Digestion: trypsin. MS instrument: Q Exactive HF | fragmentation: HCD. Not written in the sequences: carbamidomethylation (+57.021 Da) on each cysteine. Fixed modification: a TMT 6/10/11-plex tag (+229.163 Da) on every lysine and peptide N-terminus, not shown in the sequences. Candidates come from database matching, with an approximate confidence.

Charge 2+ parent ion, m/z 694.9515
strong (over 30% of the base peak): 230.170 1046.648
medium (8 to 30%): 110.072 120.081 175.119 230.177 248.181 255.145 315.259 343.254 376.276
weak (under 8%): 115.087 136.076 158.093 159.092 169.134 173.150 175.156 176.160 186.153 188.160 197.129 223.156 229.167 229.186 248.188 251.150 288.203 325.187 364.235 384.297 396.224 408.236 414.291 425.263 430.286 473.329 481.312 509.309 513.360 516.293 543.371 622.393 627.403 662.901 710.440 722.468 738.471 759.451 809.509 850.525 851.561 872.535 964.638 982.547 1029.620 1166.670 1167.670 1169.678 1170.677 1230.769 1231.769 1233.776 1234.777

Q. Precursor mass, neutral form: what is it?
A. Neutral mass: 1387.888 Da; formula: (m/z − 1.00728) × 2.

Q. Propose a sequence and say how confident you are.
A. IPVQALLHLR (confidence 0.99)

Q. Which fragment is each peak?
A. 230.170: cleaved tag | 1046.648: y9 | 315.259: a1 | 110.072: Imm-H | 343.254: b1 | 175.119: y1 | 325.187: PVQ internal | 396.224: PVQA internal | 738.471: b5 | 509.309: PVQAL internal | 1029.620: y9-NH3 | 408.236: y3-NH3 | 622.393: PVQALL internal | 158.093: y1-NH3 | 850.525: y7 | 851.561: b6 | 964.638: b7 | 722.468: y6 | 364.235: LLH internal | 425.263: y3 | 288.203: y2

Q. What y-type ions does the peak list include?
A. y1, y2, y3, y6, y7 and y9.

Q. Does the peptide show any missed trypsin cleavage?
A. There are none.

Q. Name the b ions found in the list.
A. b1, b5, b6 and b7.

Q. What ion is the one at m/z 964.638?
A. The ion at m/z 964.638 is b7, corresponding to the first 7 residues (IPVQALL), charge 1+.